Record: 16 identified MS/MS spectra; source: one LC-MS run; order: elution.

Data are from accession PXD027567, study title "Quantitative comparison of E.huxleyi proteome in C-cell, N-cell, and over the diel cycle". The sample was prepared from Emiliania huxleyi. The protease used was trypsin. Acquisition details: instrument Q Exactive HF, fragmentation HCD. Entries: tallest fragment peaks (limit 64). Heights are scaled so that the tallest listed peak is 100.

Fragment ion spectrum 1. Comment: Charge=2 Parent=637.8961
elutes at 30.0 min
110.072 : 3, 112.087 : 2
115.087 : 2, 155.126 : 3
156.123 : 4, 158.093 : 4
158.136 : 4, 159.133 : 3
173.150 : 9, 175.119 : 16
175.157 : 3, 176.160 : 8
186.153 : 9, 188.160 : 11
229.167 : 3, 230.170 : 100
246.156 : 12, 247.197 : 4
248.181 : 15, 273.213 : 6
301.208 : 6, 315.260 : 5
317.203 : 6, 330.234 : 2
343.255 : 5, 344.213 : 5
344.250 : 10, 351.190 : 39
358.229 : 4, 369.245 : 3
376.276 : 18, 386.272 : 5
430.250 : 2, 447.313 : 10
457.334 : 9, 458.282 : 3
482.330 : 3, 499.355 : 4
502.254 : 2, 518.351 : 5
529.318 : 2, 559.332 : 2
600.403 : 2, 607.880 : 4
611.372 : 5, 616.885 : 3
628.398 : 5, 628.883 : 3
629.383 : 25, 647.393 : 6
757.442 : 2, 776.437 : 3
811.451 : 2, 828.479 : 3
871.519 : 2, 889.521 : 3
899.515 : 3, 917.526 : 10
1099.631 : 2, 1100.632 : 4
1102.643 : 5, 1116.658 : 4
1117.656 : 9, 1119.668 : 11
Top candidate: (tmt)-LREEAAK(tmt), very likely
Peak identities: 230.170 intact tag, 629.383 prec-NH3(2+), 376.276 y1, 447.313 y2, 647.393 y4, 611.372 b3-NH3, 343.255 b1, 518.351 y3, 315.260 a1, 628.398 b3, 499.355 b2, 828.479 b5, 482.330 b2-NH3, 776.437 y5, 899.515 b6, 112.087 immonium R-NH3, 811.451 b5-NH3, 757.442 b4, 600.403 a3, 871.519 a6

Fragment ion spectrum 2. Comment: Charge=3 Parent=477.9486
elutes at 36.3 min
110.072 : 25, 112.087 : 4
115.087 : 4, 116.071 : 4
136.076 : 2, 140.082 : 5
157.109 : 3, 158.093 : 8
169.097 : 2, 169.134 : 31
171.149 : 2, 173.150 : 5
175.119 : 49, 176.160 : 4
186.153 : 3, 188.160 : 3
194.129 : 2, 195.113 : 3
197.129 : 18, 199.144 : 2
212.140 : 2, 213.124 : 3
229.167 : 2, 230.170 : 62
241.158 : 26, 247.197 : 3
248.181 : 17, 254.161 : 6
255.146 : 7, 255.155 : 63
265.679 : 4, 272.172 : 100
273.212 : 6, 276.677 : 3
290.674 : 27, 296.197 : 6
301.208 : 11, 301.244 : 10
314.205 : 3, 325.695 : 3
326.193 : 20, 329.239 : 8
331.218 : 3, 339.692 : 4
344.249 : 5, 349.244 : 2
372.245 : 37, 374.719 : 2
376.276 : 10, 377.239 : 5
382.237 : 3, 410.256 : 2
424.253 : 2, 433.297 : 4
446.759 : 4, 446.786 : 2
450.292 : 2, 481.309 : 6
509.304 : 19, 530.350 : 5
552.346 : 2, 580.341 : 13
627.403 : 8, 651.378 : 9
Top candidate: (tmt)-AAHAAPVVVDPR, near certain
Peak identities: 272.172 y2, 255.155 b3(2+), 230.170 intact tag, 175.119 y1, 372.245 b2, 169.134 internal-PV-CO, 290.674 b4(2+), 110.072 immonium H, 326.193 b5(2+), 509.304 b3, 197.129 internal-PV, 580.341 b4, 301.208 b1, 651.378 b5, 158.093 y1-NH3, 255.146 y2-NH3, 254.161 y2-H2O, 296.197 internal-PVV, 481.309 a3, 273.212 a1, 344.249 a2, 112.087 immonium R-NH3, 157.109 y1-H2O, 552.346 a4, 374.719 b6(2+), 424.253 b7(2+), 171.149 internal-VV-CO, 199.144 internal-VV, 169.097 internal-AP

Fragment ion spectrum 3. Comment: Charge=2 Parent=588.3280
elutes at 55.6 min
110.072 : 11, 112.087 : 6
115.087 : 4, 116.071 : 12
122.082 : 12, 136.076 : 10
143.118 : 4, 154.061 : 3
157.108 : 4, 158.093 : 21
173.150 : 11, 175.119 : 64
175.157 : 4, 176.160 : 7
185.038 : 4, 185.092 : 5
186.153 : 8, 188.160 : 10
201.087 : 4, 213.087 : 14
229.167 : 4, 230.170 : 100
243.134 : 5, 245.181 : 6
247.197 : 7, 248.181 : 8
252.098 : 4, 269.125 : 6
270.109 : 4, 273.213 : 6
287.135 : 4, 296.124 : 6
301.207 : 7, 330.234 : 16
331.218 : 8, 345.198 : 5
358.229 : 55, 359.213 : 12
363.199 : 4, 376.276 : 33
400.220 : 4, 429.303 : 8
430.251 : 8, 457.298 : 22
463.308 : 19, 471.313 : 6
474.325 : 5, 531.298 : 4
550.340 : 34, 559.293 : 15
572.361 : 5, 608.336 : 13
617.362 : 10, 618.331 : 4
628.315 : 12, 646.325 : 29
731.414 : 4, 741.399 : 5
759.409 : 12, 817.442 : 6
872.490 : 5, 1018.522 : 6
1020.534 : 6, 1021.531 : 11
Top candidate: (tmt)-EAESIIER, near certain
Peak identities: 230.170 intact tag, 175.119 y1, 646.325 b4, 158.093 y1-NH3, 559.293 b3, 628.315 b4-H2O, 759.409 b5, 359.213 b1, 617.362 y5, 331.218 a1, 430.251 b2, 817.442 y7, 112.087 immonium R-NH3, 872.490 b6, 741.399 b5-H2O, 157.108 y1-H2O, 287.135 y2-NH3, 400.220 y3-NH3, 618.331 a4, 531.298 a3, 731.414 a5

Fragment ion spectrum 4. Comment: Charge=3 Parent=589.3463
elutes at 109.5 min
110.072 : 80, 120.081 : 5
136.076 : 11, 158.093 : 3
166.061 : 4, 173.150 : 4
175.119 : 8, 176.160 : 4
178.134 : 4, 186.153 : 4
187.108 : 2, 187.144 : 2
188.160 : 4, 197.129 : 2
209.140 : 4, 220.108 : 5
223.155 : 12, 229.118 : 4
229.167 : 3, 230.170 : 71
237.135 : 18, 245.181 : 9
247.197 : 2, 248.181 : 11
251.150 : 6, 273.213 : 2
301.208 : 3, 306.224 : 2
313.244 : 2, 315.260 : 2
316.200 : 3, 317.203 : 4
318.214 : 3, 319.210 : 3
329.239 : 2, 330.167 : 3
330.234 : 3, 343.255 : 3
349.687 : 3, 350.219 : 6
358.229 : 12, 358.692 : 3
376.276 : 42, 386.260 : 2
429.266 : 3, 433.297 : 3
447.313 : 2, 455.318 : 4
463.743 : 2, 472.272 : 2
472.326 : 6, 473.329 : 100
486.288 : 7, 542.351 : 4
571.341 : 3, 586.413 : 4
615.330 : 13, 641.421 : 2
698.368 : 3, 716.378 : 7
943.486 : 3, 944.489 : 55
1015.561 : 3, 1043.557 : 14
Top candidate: (tmt)-QQETLDVHIPK(tmt), near certain
Peak identities: 473.329 y2, 110.072 immonium H, 230.170 intact tag, 944.489 b6, 376.276 y1, 237.135 internal-VH, 1043.557 b7, 615.330 b3, 358.229 b1, 223.155 internal-HI-CO, 716.378 b4, 486.288 b2, 350.219 internal-VHI, 251.150 internal-HI, 586.413 y3, 455.318 y2-H2O, 229.118 internal-LD, 209.140 internal-VH-CO, 698.368 b4-H2O, 1015.561 a7, 330.234 a1, 330.167 internal-TLD

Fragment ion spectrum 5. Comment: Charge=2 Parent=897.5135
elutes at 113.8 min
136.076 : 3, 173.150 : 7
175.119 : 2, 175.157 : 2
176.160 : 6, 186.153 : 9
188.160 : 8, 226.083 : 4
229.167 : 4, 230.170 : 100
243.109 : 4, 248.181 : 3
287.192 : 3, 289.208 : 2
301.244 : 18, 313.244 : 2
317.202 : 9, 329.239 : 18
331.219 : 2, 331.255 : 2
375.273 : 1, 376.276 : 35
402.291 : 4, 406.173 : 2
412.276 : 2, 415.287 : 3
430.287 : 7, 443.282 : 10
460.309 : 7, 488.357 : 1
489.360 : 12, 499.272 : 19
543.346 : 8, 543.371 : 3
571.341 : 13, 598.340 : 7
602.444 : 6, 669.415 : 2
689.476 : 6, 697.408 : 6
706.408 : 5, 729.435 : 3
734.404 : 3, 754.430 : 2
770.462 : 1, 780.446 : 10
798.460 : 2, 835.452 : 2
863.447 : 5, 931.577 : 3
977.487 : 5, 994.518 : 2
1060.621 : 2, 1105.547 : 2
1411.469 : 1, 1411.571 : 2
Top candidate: (tmt)-VNQYENQSLIK(tmt), near certain
Peak identities: 230.170 intact tag, 376.276 y1, 301.244 a1, 329.239 b1, 571.341 b3, 489.360 y2, 443.282 b2, 543.346 a3, 689.476 y4, 602.444 y3, 863.447 b5, 977.487 b6, 706.408 a4, 734.404 b4, 931.577 y6, 136.076 immonium Y, 415.287 a2, 1060.621 y7, 406.173 internal-NQY, 835.452 a5, 1105.547 b7

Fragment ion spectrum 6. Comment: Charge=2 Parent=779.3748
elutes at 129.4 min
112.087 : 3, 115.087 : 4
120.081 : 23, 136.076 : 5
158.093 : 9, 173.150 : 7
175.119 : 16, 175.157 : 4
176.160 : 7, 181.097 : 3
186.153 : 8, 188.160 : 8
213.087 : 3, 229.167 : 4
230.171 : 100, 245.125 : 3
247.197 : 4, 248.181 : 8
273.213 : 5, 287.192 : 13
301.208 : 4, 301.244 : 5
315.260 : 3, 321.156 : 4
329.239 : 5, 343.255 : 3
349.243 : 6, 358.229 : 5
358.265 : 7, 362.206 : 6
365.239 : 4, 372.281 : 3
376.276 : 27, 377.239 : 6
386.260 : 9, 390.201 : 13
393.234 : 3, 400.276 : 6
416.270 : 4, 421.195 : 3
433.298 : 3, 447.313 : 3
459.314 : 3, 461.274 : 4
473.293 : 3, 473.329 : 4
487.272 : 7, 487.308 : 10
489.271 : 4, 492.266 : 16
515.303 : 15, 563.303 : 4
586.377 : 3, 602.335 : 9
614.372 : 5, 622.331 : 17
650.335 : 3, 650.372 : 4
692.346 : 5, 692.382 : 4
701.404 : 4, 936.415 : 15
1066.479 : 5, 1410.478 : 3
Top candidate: (tmt)-FDAEEDFAAASR, near certain
Peak identities: 230.171 intact tag, 120.081 immonium F, 622.331 y6, 175.119 y1, 492.266 b2, 936.415 b6, 158.093 y1-NH3, 377.239 b1, 349.243 a1, 1066.479 y10, 692.346 b4, 563.303 b3, 112.087 immonium R-NH3, 245.125 y2-NH3

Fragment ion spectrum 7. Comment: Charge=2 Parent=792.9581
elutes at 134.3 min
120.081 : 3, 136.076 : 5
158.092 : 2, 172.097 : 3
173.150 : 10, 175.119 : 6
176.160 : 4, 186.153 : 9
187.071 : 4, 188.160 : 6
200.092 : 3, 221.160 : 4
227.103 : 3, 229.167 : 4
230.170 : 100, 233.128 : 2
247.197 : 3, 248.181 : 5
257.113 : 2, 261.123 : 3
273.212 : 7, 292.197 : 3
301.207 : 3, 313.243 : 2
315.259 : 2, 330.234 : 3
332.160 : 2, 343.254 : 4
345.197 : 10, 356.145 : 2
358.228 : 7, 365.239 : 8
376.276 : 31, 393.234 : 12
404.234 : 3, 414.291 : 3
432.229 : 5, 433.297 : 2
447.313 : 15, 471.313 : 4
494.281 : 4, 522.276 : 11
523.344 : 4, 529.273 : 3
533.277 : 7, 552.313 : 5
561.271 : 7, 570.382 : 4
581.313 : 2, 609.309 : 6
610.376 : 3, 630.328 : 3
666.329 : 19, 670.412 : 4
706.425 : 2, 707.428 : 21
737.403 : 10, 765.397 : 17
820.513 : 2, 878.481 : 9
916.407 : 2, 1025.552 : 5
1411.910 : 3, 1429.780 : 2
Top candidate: (tmt)-YESGVIPYAK(tmt), near certain
Peak identities: 230.170 intact tag, 376.276 y1, 707.428 y4, 666.329 b4, 765.397 b5, 447.313 y2, 393.234 b1, 522.276 b2, 737.403 a5, 878.481 b6, 365.239 a1, 609.309 b3, 136.076 immonium Y, 494.281 a2, 610.376 y3, 332.160 internal-PYA, 820.513 y5, 581.313 a3
Further peaks fit a co-eluting peptide: (tmt)-DSEPEEFFK(tmt) (2+), giving 432.229 b2, 523.344 y2, 561.271 b3, 670.412 y3, 916.407 b6, 1025.552 y6

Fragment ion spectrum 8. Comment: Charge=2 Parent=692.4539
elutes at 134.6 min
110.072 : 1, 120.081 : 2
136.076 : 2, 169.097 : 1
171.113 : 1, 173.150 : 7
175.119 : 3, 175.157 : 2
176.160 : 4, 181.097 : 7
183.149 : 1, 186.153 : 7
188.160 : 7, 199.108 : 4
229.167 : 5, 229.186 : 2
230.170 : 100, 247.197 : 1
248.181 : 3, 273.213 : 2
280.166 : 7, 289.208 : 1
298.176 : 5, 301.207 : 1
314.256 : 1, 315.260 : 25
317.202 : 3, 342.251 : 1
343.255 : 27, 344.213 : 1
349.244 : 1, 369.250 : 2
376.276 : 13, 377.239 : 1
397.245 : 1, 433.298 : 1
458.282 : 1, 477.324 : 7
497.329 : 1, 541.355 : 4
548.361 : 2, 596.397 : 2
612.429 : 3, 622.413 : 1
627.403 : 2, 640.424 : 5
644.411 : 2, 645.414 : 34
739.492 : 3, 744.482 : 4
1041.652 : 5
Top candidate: (tmt)-LPTVVPATK(tmt), near certain
Peak identities: 230.170 intact tag, 645.414 y4, 343.255 b1, 315.260 a1, 376.276 y1, 477.324 y2, 280.166 internal-PTV-H2O, 181.097 internal-PT-H2O, 298.176 internal-PTV, 640.424 b4, 1041.652 y8, 744.482 y5, 199.108 internal-PT, 541.355 b3, 739.492 b5, 612.429 a4, 627.403 y4-H2O, 548.361 y3, 397.245 internal-PTVV, 171.113 internal-PT-CO, 169.097 internal-PA, 622.413 b4-H2O

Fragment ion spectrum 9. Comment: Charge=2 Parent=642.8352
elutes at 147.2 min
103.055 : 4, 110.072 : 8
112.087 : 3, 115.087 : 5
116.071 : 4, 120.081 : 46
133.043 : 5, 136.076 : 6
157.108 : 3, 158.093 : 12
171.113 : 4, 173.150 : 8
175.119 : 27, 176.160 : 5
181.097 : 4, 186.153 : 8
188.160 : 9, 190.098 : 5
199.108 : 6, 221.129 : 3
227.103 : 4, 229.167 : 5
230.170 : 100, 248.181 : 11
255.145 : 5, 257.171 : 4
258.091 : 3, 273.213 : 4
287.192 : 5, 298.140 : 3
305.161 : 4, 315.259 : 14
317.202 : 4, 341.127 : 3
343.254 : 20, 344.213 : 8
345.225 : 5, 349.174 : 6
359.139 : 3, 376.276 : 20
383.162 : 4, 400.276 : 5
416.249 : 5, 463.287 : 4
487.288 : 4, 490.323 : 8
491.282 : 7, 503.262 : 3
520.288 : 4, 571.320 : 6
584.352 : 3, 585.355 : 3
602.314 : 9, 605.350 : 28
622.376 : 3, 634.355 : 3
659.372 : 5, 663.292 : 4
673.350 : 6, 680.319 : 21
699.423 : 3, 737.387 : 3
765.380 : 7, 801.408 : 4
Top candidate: (tmt)-LFDC(cam)PTFR, near certain
Peak identities: 230.170 intact tag, 120.081 immonium F, 605.350 b3, 175.119 y1, 680.319 y5, 343.254 b1, 315.259 a1, 158.093 y1-NH3, 490.323 b2, 765.380 b4, 133.043 immonium C(cam), 663.292 y5-NH3, 305.161 y2-NH3, 520.288 y4, 503.262 y4-NH3, 112.087 immonium R-NH3, 359.139 internal-C(cam)PT, 157.108 y1-H2O, 737.387 a4, 341.127 internal-C(cam)PT-H2O

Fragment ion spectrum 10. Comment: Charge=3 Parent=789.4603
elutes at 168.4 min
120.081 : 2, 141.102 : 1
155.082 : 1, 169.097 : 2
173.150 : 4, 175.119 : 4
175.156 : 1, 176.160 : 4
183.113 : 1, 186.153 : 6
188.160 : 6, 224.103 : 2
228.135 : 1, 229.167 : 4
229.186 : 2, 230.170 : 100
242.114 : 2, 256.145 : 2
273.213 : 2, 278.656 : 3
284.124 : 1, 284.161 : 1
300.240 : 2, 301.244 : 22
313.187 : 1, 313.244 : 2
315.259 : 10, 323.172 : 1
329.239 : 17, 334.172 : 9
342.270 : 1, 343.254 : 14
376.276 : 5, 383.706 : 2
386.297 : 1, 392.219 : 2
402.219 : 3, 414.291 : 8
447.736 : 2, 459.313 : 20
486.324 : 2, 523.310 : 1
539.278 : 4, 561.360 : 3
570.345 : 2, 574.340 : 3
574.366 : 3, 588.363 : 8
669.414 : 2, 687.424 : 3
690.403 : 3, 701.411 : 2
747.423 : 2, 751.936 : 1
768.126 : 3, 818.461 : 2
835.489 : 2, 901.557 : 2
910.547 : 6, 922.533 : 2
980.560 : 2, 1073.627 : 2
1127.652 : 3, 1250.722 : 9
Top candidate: (tmt)-IAFEGAK(tmt)PETIIDM(ox)K(tmt), near certain
Peak identities: 230.170 intact tag, 459.313 y2-CH4SO, 343.254 b1, 315.259 a1, 414.291 b2, 588.363 b7(2+), 376.276 y1, 561.360 b3, 574.340 y3-CH4SO, 768.126 prec-CH4SO(3+), 1127.652 y8-CH4SO, 687.424 y4-CH4SO, 690.403 b4, 701.411 b9(2+), 922.533 b13(2+), 120.081 immonium F, 818.461 b6, 747.423 b5, 901.557 y6-CH4SO, 523.310 y2, 751.936 b10(2+), 386.297 a2

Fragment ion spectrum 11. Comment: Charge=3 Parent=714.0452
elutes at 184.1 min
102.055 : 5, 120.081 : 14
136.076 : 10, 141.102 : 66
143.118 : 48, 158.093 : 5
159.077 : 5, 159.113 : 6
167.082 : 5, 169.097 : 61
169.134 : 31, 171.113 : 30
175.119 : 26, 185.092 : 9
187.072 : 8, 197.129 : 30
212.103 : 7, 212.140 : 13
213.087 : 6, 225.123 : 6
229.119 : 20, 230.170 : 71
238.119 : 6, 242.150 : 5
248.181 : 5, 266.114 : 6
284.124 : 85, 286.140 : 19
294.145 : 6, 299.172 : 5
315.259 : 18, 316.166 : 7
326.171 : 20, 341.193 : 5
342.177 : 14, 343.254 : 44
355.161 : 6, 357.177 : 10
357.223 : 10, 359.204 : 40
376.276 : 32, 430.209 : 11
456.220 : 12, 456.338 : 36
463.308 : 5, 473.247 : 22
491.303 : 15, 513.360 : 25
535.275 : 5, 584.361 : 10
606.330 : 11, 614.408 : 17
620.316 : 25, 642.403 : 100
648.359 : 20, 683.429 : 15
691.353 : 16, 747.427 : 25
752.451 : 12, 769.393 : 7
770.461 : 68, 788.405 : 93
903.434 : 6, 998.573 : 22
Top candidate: (tmt)-LLGEAGLDAPADPAFNPSR, near certain
Peak identities: 642.403 b4, 788.405 y7, 284.124 internal-DAP, 230.170 intact tag, 770.461 b6, 141.102 internal-AP-CO, 169.097 internal-AP, 143.118 internal-LG-CO, 343.254 b1, 359.204 y3, 456.338 b2, 171.113 internal-LG, 175.119 y1, 513.360 b3, 620.316 y5, 998.573 b8, 473.247 y4, 229.119 internal-LD, 286.140 internal-GLD, 315.259 a1, 614.408 a4, 691.353 y6, 120.081 immonium F, 342.177 y3-NH3, 456.220 y4-NH3, 752.451 b6-H2O, 430.209 internal-PAFN, 357.177 internal-AGLD, 185.092 internal-PS, 187.072 internal-GE, 212.103 internal-NP, 316.166 internal-PAF, 903.434 y8, 355.161 internal-DAPA, 213.087 internal-DP, 167.082 internal-PS-H2O, 341.193 y3-H2O, 158.093 y1-NH3, 242.150 internal-AGL, 159.077 internal-GE-CO, 102.055 immonium E
Further peaks fit a co-eluting peptide: (tmt)-M(ox)GTIVPVEISVYDDK(tmt) (3+), giving 376.276 y1, 491.303 y2, 535.275 b3, 606.330 y3, 648.359 b4, 747.427 b5, 769.393 y4

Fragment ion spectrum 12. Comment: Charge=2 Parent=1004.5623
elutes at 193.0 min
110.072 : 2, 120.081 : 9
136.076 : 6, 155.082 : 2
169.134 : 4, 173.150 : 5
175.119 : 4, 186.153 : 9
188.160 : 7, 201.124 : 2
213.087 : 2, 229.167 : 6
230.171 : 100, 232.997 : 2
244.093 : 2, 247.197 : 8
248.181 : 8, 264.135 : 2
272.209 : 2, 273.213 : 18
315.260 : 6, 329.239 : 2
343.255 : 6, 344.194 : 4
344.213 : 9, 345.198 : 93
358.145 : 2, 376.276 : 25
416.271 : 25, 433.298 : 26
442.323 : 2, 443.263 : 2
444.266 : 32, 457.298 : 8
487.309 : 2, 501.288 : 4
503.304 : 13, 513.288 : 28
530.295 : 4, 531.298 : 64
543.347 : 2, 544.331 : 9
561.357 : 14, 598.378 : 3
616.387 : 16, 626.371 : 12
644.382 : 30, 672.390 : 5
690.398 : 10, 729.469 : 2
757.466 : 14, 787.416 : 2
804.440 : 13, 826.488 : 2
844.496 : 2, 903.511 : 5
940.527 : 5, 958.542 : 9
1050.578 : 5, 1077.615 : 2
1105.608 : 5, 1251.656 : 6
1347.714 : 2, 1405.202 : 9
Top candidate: (tmt)-DVSILSNFVNEQGK(tmt), near certain
Peak identities: 230.171 intact tag, 345.198 b1, 531.298 b3, 444.266 b2, 644.382 b4, 513.288 b3-H2O, 433.298 y2, 376.276 y1, 416.271 a2, 616.387 a4, 561.357 y3, 757.466 b5, 503.304 a3, 804.440 y5, 626.371 b4-H2O, 690.398 y4, 544.331 y3-NH3, 958.542 b7, 120.081 immonium F, 1251.656 y9, 1105.608 b8, 672.390 y4-H2O, 1050.578 y7, 903.511 y6, 940.527 b7-H2O, 826.488 b6-H2O, 244.093 internal-NE, 844.496 b6, 543.347 y3-H2O, 201.124 internal-SI, 787.416 y5-NH3, 1077.615 a8, 1347.714 y10-NH3, 729.469 a5

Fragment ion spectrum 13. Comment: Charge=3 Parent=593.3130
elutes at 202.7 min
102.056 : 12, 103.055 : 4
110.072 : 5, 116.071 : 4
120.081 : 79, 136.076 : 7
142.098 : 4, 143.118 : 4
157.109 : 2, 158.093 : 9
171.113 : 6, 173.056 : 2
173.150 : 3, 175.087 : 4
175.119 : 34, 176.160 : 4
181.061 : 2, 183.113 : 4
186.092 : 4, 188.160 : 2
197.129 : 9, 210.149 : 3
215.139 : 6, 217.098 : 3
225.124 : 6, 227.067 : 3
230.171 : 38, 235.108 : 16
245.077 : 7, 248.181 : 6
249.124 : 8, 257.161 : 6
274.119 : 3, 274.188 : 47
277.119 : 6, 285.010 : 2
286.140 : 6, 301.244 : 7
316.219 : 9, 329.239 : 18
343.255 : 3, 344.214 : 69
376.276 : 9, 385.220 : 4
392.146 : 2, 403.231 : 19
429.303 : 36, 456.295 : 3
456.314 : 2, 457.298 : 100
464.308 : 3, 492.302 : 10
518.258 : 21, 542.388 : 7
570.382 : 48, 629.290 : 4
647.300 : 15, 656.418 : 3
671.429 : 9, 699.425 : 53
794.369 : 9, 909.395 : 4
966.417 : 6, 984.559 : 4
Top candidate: (tmt)-NLLELGDFEDEVR, near certain
Peak identities: 457.298 b2, 120.081 immonium F, 344.214 b1, 699.425 b4, 570.382 b3, 274.188 y2, 230.171 intact tag, 429.303 a2, 175.119 y1, 518.258 y4, 403.231 y3, 647.300 y5, 102.056 immonium E, 158.093 y1-NH3, 671.429 a4, 316.219 a1, 794.369 y6, 249.124 internal-FE-CO, 245.077 internal-ED, 542.388 a3, 277.119 internal-FE, 257.161 y2-NH3, 286.140 internal-LGD, 966.417 y8, 171.113 internal-LG, 629.290 y5-H2O, 385.220 y3-H2O, 984.559 b7, 909.395 y7, 143.118 internal-LG-CO, 227.067 internal-ED-H2O, 157.109 y1-H2O, 173.056 internal-GD, 392.146 internal-DFE

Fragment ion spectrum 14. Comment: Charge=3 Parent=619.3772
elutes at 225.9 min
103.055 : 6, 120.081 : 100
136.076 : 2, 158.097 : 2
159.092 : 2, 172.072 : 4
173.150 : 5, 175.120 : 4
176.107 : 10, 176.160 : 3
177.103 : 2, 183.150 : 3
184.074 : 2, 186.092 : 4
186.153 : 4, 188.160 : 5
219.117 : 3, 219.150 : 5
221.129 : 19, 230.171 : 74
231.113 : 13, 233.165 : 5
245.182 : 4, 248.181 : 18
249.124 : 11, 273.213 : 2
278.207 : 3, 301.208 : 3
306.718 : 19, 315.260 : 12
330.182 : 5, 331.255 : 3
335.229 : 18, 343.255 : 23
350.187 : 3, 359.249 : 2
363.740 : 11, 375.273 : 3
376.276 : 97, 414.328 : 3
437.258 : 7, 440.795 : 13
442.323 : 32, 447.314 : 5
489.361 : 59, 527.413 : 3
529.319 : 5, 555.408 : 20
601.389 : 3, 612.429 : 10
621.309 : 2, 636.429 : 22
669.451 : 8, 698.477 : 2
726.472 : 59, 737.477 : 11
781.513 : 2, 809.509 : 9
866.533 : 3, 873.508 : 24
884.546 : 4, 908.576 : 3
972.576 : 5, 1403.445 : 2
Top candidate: (tmt)-IVIGGGM(ox)VFTFLK(tmt), near certain
Peak identities: 120.081 immonium F, 376.276 y1, 230.171 intact tag, 489.361 y2, 726.472 b6, 442.323 b2, 873.508 b7, 343.255 b1, 636.429 y3, 555.408 b3, 221.129 internal-FT-CO, 231.113 internal-FT-H2O, 315.260 a1, 249.124 internal-FT, 737.477 y4, 612.429 b4, 809.509 b7-CH4SO, 669.451 b5, 972.576 b8, 245.182 y2(2+), 884.546 y5, 172.072 internal-GGG, 414.328 a2, 908.576 b8-CH4SO, 527.413 a3, 866.533 y5-H2O, 359.249 y1-NH3, 698.477 a6

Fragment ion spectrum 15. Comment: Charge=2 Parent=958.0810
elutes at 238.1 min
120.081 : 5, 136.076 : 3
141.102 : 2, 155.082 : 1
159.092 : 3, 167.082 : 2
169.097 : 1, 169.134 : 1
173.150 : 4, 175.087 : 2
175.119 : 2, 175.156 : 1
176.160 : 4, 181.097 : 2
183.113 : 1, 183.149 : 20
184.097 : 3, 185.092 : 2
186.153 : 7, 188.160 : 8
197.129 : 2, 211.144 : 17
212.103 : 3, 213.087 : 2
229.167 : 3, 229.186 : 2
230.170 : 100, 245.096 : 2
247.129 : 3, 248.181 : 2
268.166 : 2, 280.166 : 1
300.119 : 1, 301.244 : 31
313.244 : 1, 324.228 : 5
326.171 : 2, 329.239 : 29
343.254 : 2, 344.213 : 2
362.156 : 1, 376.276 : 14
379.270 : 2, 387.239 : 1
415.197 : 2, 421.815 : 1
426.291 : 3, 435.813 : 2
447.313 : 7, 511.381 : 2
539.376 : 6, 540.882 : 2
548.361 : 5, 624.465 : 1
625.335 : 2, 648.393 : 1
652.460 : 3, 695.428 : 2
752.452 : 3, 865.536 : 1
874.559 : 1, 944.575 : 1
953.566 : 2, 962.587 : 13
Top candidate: (tmt)-VPLLWDPLGFTAK(tmt), near certain
Peak identities: 230.170 intact tag, 301.244 a1, 329.239 b1, 376.276 y1, 962.587 y7, 447.313 y2, 539.376 b3, 120.081 immonium F, 548.361 y3, 324.228 internal-PLL, 752.452 y5, 426.291 b2, 652.460 b4, 159.092 immonium W, 511.381 a3, 953.566 b6, 625.335 internal-PLLWD, 268.166 internal-PLG, 326.171 internal-DPL, 415.197 internal-LWD, 695.428 y4, 624.465 a4, 944.575 y7-H2O, 865.536 y6

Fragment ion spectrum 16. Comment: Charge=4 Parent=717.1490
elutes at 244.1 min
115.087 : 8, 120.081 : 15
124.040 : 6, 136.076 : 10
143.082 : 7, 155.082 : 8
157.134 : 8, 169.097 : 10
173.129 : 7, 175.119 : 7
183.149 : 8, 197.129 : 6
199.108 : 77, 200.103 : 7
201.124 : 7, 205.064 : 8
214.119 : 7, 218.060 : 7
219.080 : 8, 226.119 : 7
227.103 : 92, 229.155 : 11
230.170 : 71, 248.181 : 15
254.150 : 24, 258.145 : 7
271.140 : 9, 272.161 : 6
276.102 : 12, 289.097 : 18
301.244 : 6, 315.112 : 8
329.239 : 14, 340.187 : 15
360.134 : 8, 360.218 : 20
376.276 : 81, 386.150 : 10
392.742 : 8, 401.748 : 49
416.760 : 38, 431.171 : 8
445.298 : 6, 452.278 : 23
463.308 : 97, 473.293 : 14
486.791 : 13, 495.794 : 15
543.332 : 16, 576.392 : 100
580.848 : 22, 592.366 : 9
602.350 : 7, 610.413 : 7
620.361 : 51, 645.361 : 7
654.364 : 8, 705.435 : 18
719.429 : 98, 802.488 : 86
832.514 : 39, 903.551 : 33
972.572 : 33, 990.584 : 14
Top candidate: (tmt)-VGSFVLASLGM(ox)AAC(cam)GAAAAIPELSK(tmt), near certain
Peak identities: 576.392 y3, 719.429 b5, 463.308 y2, 227.103 internal-PE, 802.488 y5, 376.276 y1, 199.108 internal-PE-CO, 230.170 intact tag, 620.361 b4, 401.748 y5(2+), 832.514 b6, 972.572 b8-H2O, 903.551 b7, 254.150 internal-LAS-H2O, 289.097 internal-AC(cam)G, 705.435 y4, 120.081 immonium F, 340.187 internal-IPE, 990.584 b8, 329.239 b1, 473.293 b3, 276.102 internal-GM(ox)A, 271.140 internal-GAAA, 592.366 a4, 219.080 internal-M(ox)A, 205.064 internal-GM(ox), 392.742 y5-H2O(2+), 360.134 internal-AAC(cam)G, 115.087 internal-AA-CO, 200.103 internal-GAA, 602.350 b4-H2O, 214.119 internal-AAA, 173.129 internal-SL-CO, 218.060 internal-C(cam)G, 201.124 internal-SL, 143.082 internal-AA, 258.145 internal-SLG, 301.244 a1, 272.161 internal-LAS, 445.298 a3